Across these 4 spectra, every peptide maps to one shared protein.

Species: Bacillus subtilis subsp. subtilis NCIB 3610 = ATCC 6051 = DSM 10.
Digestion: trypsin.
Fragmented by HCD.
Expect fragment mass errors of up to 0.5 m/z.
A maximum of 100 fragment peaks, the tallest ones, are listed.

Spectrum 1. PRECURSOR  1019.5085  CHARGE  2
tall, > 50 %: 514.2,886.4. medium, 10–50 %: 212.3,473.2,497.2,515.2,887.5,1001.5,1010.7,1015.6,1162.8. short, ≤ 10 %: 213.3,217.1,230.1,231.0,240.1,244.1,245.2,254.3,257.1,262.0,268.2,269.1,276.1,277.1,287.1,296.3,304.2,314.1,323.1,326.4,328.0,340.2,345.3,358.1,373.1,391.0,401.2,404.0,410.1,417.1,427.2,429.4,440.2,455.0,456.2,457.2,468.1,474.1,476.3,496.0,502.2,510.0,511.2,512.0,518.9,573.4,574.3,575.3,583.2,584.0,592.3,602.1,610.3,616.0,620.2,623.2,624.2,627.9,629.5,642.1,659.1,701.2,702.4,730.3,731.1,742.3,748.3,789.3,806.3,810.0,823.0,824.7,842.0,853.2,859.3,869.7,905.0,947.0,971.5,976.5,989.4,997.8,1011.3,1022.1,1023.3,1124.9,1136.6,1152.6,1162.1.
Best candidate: KTQDFQQFEPFQPIER
Estimated confidence: 99%
Annotation:
- b2, 230.1
- y2-NH3, 287.1
- y2, 304.2
- b3-H2O, 340.2
- b3, 358.1
- y3, 417.1
- b4-NH3, 456.2
- b4, 473.2
- b4 M+1, 474.1
- y4-NH3, 497.2
- y4, 514.2
- y4 M+1, 515.2
- a5, 592.3
- b5-H2O, 602.1
- b5, 620.2
- y5, 642.1
- b6-H2O, 730.3
- b6, 748.3
- y6, 789.3
- b7-NH3, 859.3
- y7, 886.4
- y7 M+1, 887.5
- p-H2O^2+, 1010.7
- y8, 1015.6
- b9, 1152.6

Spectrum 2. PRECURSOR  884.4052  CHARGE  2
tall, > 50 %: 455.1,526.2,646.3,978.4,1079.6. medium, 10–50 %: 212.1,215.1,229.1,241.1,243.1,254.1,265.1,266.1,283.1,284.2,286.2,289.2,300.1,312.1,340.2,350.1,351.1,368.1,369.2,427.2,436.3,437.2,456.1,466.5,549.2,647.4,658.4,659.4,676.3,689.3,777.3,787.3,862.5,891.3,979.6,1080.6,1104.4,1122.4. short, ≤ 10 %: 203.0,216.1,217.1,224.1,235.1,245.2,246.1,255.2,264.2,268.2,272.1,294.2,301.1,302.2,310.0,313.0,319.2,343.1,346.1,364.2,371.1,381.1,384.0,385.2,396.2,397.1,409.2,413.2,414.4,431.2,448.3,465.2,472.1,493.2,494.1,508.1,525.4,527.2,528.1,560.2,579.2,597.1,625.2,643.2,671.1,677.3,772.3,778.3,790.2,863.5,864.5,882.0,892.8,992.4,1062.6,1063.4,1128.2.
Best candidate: (-17.03)-QEVDAYTSNMPLFNR
Estimated confidence: 99%
Annotation:
- b2-NH3, 224.1
- b2, 241.1
- y2-NH3, 272.1
- y2, 289.2
- a3, 312.1
- b3, 340.2
- a4, 427.2
- y3, 436.3
- b4, 455.1
- b4 M+1, 456.1
- b5-H2O, 508.1
- b5, 526.2
- b5 M+1, 527.2
- y4, 549.2
- y5, 646.3
- y5 M+1, 647.4
- b6-H2O, 671.1
- b6, 689.3
- b7-H2O, 772.3
- y6, 777.3
- y6 M+1, 778.3
- b7, 790.2
- y7, 891.3
- y8, 978.4
- y8 M+1, 979.6
- y9, 1079.6
- y9 M+1, 1080.6
- b10-H2O, 1104.4
- b10, 1122.4

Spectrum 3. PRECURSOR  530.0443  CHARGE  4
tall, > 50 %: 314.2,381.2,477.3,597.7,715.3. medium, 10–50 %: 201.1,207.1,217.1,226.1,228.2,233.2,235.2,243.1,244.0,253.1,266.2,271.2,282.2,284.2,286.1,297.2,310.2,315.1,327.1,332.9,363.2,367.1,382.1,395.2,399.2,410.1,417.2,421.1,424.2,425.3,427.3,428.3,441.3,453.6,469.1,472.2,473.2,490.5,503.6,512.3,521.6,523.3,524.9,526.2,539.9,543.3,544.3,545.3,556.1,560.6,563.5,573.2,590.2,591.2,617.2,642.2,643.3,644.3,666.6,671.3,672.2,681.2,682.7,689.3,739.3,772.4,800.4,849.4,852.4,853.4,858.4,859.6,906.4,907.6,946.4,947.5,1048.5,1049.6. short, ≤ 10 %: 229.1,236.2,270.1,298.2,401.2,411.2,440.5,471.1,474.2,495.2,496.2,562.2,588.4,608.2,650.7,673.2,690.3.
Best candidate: NQALYVPVLNVGPAGKDPHK
Estimated confidence: 99%
Annotation:
- b2-NH3, 226.1
- b2, 243.1
- y2-H2O, 266.2
- y2, 284.2
- a3, 286.1
- b3, 314.2
- y3-H2O, 363.2
- y3, 381.2
- y3 M+1, 382.1
- b4, 427.3
- b4 M+1, 428.3
- y14^3+, 477.3
- y4, 496.2
- b5, 590.2
- b5 M+1, 591.2
- y12^2+, 617.2
- y13^2+, 666.6
- b6, 689.3
- b6 M+1, 690.3
- y14^2+, 715.3
- y8, 849.4
- y9, 906.4

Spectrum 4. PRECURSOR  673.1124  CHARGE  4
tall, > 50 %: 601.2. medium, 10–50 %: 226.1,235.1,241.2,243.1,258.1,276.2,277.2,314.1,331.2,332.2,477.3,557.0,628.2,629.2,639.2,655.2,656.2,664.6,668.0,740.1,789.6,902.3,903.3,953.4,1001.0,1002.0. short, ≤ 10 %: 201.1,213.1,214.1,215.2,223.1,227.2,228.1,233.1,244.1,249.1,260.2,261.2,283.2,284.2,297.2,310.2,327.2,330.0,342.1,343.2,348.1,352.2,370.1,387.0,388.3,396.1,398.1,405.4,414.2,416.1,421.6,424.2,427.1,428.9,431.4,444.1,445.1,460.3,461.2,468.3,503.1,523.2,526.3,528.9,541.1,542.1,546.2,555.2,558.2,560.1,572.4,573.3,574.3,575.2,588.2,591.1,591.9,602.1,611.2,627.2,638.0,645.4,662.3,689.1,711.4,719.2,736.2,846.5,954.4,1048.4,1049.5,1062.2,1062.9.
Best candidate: NQALYVPVLNVGPAGKDPHKWTER
Estimated confidence: 99%
Annotation:
- b2-NH3, 226.1
- b2, 243.1
- b3, 314.1
- b4, 427.1
- y7^2+, 477.3
- y12^2+, 711.4
- y13^2+, 740.1
- y14^2+, 789.6
- y15^2+, 846.5
- y16^2+, 903.3
- y7, 953.4
- y7 M+1, 954.4
- y18^2+, 1001.0

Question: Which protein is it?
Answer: Uncharacterized protein YqjN (yqjN, P54551).

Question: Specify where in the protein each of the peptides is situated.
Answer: KTQDFQQFEPFQPIER (331-346), QEVDAYTSNMPLFNR (466-480), NQALYVPVLNVGPAGKDPHK (489-508), NQALYVPVLNVGPAGKDPHKWTER (489-512).

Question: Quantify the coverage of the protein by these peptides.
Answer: Coverage = 55/547 residues = 10%.